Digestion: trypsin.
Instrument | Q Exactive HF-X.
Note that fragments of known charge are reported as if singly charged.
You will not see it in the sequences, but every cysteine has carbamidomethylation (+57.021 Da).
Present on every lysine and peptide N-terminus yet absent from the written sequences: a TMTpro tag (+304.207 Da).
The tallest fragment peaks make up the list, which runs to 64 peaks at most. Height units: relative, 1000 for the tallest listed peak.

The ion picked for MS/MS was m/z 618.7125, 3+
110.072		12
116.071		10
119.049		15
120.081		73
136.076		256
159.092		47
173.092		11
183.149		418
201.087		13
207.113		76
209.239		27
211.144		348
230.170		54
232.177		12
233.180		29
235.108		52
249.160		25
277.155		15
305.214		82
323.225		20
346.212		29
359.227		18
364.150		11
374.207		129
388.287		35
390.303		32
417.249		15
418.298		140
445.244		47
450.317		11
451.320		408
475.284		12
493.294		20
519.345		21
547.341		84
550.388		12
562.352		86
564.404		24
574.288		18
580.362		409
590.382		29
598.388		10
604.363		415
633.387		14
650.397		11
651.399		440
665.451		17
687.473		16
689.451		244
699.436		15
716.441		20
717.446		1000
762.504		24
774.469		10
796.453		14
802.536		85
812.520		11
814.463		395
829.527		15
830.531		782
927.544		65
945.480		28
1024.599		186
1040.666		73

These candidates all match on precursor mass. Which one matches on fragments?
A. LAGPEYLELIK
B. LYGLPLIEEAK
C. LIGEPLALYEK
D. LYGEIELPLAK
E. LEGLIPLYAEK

LEGLIPLYAEK (E). Tally of matched b and y ions: 3 for A, 3 for B, 5 for C, 2 for D and 12 for E.

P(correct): 0.99
Ion assignments: y1 = 451.320 | y2 = 580.362 | y3 = 651.399 | y4 = 814.463 | y5 = 927.544 | y6 = 1024.599 | b1 = 418.298 | b2 = 547.341 | b3 = 604.363 | b4 = 717.446 | b5 = 830.531 | b7 = 1040.666 | y2-18 = 562.352 | y3-18 = 633.387 | y4-18 = 796.453 | b4-18 = 699.436 | b5-18 = 812.520 | a1 = 390.303 | a2 = 519.345 | a4 = 689.451 | a5 = 802.536 | internal AE-28 = 173.092 | internal IP-28 = 183.149 | internal AE = 201.087 | internal YA-28 = 207.113 | internal IP = 211.144 | internal YA = 235.108 | internal LY-28 = 249.160 | internal LY = 277.155 | internal YAE = 364.150 | internal PLY = 374.207 | internal PLYA = 445.244 | internal PLYAE = 574.288 | immonium Y = 136.076 | intact tag = 305.214